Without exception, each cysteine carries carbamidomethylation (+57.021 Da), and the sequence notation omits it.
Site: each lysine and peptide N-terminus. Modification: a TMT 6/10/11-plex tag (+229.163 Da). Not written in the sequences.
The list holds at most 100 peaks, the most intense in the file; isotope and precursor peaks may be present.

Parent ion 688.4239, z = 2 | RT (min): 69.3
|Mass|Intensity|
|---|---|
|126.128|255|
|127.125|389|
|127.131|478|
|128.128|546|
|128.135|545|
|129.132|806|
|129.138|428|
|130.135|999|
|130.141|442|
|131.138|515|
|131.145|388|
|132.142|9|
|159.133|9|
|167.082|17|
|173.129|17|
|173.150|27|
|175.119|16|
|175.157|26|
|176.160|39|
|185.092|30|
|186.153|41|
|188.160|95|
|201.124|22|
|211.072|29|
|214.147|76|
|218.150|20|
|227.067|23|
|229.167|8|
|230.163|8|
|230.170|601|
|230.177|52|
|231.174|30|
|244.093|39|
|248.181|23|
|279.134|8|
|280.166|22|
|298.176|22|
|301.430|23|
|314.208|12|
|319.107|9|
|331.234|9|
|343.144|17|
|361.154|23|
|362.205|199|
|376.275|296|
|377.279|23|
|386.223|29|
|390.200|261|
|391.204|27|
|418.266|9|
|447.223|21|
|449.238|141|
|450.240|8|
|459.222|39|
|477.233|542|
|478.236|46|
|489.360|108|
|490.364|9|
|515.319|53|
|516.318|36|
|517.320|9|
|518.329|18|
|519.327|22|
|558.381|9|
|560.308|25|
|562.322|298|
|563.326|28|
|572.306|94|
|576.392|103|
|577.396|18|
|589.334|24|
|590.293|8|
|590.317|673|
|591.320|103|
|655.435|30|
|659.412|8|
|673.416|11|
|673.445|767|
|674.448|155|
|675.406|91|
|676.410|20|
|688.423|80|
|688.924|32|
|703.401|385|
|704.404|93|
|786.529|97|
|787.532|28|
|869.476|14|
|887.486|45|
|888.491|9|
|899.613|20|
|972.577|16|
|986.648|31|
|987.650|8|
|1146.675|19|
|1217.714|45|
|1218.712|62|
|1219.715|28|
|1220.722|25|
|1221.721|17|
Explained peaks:
mz,ion
376.275,y1
489.360,y2
576.392,y3
673.445,y4
786.529,y5
899.613,y6
986.648,y7
390.200,b1
477.233,b2
590.317,b3
703.401,b4
887.486,b6
558.381,y3-H2O
655.435,y4-H2O
459.222,b2-H2O
572.306,b3-H2O
869.476,b6-H2O
362.205,a1
449.238,a2
562.322,a3
675.406,a4
688.423,p++
167.082,internal-PS-H2O
173.129,internal-SL-CO
185.092,internal-PS
201.124,internal-SL
280.166,internal-LPS-H2O
298.176,internal-LPS
314.208,internal-SLL
230.170,whole tag
126.128,reporter ion
127.125,reporter ion
127.131,reporter ion
128.128,reporter ion
128.135,reporter ion
129.132,reporter ion
129.138,reporter ion
130.135,reporter ion
130.141,reporter ion
131.138,reporter ion
131.145,reporter ion
132.142,reporter ion iso1
231.174,whole tag iso1
377.279,y1 iso1
391.204,b1 iso1
450.240,a2 iso1
478.236,b2 iso1
490.364,y2 iso1
563.326,a3 iso1
577.396,y3 iso1
591.320,b3 iso1
674.448,y4 iso1
676.410,a4 iso1
688.924,p++ iso1
704.404,b4 iso1
787.532,y5 iso1
888.491,b6 iso1
987.650,y7 iso1
Proposed peptide: CSLLPSLK - almost certain, 99%
PTMs: only the fixed ones | Elemental formula: C56[13C]8H112N12[15N]2O16S | Monoisotopic mass: 1374.8311 Da | Residues whose order the peaks leave open: none

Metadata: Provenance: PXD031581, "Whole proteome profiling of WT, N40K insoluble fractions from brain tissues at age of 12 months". The sample derives from Mus musculus. Recorded for this sample: run type: fraction series; material: hippocampus; time: 12 months of age; extract: RIPA-insoluble fraction (8 M urea, 2% SDS); tmt mix: wild type and N40K transgenic; fraction: 33. The digesting enzyme was trypsin. Data were collected with HCD fragmentation on Q Exactive HF.